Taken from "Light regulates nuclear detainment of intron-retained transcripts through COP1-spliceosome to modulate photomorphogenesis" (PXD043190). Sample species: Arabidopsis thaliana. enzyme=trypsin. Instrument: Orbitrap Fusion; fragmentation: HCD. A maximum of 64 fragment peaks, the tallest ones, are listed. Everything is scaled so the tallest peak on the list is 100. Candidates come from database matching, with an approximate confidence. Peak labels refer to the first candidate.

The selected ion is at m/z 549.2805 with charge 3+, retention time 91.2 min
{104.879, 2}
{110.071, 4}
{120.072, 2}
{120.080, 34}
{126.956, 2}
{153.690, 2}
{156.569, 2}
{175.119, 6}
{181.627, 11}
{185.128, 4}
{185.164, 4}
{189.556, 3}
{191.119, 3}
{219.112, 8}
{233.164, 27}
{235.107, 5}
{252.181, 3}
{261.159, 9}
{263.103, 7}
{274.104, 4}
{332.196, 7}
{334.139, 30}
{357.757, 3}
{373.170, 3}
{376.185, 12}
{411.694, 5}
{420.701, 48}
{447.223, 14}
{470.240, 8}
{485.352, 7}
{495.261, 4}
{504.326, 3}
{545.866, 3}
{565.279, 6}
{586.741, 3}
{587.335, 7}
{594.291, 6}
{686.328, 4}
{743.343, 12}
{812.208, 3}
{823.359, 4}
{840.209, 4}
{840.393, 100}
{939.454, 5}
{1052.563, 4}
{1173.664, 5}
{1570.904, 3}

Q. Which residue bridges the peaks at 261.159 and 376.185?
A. The two peaks differ by 115.026; this matches aspartate (D), residue mass 115.027.

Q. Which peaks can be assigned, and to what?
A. 175.119: y1 +R, 470.240: y4 +AHS, 743.343: y7 +GSE, 840.393: y8 +P, 420.701: y8(2+), 939.454: y9 +V, 261.159: b2 +FL, 376.185: b3 +D, 594.291: b5 +FA, 823.359: y8-17, 411.694: y8-18(2+), 233.164: a2, 185.128: int(AL), 191.119: int(FA-28), 219.112: int(FA), 235.107: int(DF-28), 263.103: int(DF), 274.104: int(GSE), 332.196: int(FAL), 334.139: int(DFA), 447.223: int(LDFA), 110.071: H immonium, 120.080: F immonium

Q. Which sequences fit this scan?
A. FLDFALVPGSEAHSR 99%

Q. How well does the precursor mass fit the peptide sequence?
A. Calculated m/z: 549.2826; error: -3.8 ppm.

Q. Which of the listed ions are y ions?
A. y1, y4, y7, y8 and y9.